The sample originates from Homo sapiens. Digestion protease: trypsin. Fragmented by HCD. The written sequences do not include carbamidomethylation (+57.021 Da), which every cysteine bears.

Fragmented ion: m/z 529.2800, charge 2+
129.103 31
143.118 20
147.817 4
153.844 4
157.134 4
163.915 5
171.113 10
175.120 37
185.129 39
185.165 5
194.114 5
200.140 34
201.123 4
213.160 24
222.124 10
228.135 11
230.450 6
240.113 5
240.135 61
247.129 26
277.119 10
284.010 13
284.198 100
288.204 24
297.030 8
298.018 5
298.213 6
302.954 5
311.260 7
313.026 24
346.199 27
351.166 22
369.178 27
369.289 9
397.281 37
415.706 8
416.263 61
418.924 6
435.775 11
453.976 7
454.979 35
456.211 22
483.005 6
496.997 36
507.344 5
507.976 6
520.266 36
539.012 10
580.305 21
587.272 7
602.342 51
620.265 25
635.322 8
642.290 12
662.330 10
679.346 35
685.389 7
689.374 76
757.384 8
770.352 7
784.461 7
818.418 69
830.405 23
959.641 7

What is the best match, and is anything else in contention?
[-17.0265]-QKESWQLR
Certainty: fairly confident

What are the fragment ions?
y1: 175.120
y2: 288.204
y3: 416.263
y4: 602.342
y5: 689.374
y6: 818.418
b2: 240.135
b3: 369.178
b4: 456.211
b5: 642.290
b6: 770.352
b2-H2O: 222.124
b3-H2O: 351.166

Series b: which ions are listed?
b2, b3, b4, b5 and b6.